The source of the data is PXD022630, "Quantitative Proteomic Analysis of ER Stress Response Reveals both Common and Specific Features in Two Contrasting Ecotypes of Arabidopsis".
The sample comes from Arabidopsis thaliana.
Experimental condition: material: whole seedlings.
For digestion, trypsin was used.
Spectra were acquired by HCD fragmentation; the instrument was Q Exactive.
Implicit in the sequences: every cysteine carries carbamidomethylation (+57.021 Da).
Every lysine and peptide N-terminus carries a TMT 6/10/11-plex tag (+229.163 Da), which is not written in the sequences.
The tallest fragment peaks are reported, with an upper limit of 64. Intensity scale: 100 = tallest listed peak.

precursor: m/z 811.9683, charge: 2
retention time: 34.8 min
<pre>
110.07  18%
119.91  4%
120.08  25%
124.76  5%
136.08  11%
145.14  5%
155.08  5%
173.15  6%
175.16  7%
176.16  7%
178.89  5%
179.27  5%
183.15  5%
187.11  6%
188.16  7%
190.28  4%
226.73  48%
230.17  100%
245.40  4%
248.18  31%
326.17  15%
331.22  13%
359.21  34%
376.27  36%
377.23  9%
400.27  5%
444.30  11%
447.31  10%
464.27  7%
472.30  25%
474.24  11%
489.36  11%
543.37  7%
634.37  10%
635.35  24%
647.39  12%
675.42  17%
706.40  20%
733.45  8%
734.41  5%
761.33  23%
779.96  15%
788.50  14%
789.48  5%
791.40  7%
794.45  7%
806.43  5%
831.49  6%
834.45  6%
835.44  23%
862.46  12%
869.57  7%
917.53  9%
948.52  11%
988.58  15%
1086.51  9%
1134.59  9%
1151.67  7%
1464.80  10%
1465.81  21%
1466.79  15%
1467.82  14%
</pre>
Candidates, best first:
1. ELYAEIGELK (confident, 99%)
Modified residues: only the fixed ones
Share of listed intensity explained: 46%
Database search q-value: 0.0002
Precursor neutral mass: 1621.922 Da
Peak assignments: 136.08: imm Y; 230.17: tag ion; 331.22: a1; 359.21: b1; 376.27: y1; 444.30: a2; 472.30: b2; 489.36: y2; 635.35: b3; 675.42: y4; 706.40: b4; 788.50: y5; 835.44: b5; 917.53: y6; 948.52: b6; 988.58: y7; 1134.59: b8; 1151.67: y8